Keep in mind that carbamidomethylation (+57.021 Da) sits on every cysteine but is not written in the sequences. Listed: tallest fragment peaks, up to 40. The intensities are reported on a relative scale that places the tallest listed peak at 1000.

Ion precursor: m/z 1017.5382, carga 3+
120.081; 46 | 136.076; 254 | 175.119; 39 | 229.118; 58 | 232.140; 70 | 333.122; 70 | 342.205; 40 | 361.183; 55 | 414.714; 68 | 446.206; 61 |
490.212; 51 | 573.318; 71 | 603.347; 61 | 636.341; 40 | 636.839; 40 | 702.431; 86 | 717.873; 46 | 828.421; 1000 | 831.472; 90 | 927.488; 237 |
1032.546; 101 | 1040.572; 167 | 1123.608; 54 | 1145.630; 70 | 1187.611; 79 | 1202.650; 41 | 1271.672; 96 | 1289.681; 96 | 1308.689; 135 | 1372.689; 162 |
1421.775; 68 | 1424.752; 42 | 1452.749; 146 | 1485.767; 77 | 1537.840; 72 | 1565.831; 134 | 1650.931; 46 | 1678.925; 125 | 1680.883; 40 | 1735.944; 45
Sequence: RVAYIVESNLGSYILGQM[+15.9949]IVPQLEEGR
Chance of being right: 0.99
Modifications: oxidation on M18 | Formula: C135H220N36O42S | Cleavages seen: 17 of 26 | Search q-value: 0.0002 | Measured neutral mass: 3049.593 Da
Fragment matches: 175.119 y1+, 232.140 y2+, 361.183 y3+, 828.421 y7+, 414.714 y7++, 927.488 y8+, 1040.572 y9+, 1187.611 y10+, 1372.689 y12+, 1485.767 y13+, 702.431 b6+, 831.472 b7+, 1032.546 b9+, 1145.630 b10+, 573.318 b10++, 1202.650 b11+, 1289.681 b12+, 1452.749 b13+, 1565.831 b14+, 1678.925 b15+, 1735.944 b16+, 1123.608 y10-CH4SO+, 1308.689 y12-CH4SO+, 1421.775 y13-CH4SO+, 120.081 b2-NH3++, 1271.672 b12-H2O+, 636.341 b12-H2O++, 717.873 b13-H2O++, 1424.752 a13+, 1537.840 a14+, 1650.931 a15+, 229.118 internal VE, 333.122 internal GQM[+15.9949], 342.205 internal IVE, 446.206 internal LGQM[+15.9949], 136.076 imm(Y), 636.839 b12-H2O++ isotope

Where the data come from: The protein sample was treated with trypsin for digestion. MS2 spectra: HCD, acquired on Orbitrap Exploris 480.